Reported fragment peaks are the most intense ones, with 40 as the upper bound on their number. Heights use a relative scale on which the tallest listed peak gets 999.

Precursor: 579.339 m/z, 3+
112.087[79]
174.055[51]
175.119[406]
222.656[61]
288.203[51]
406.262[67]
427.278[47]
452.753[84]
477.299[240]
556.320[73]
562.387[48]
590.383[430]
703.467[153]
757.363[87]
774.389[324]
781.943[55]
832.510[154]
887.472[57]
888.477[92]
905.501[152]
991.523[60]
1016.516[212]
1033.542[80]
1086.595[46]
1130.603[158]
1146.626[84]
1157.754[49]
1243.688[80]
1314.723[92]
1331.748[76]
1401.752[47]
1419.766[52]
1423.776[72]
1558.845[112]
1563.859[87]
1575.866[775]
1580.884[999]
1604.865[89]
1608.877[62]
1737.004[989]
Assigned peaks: 112.087 immonium R-NH3, 175.119 y1, 222.656 y3++, 406.262 b1, 427.278 y3-NH3, 452.753 y6++, 477.299 b2, 556.320 y4-NH3, 562.387 a3, 590.383 b3, 703.467 b4, 774.389 y5-NH3, 832.510 b5, 887.472 y6-NH3, 1016.516 y7-NH3, 1033.542 y7, 1146.626 y8
Leading candidate: (tmtpro)-TALLELW(diox)ELRR
Probability correct: 90%
Share of listed intensity explained: 37%
Bonds covered: 7 of 10
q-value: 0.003
Protein match: Spectrin alpha chain, non-erythrocytic 1 (SPTAN1, A0A9F2WB58)
Residues: 462-472
Protein's organism: Python bivittatus
Order taken from the database: L6-E8, L9-R10

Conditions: Sample organism: Python bivittatus. Recorded for this sample: material: heart ventricle tissue; mixed: pooled feeding timepoints (TMT multiplex). For digestion, trypsin was used. Measurements were performed with Q Exactive HF-X as the instrument. The software merged each recognised isotope cluster into one peak at charge 1.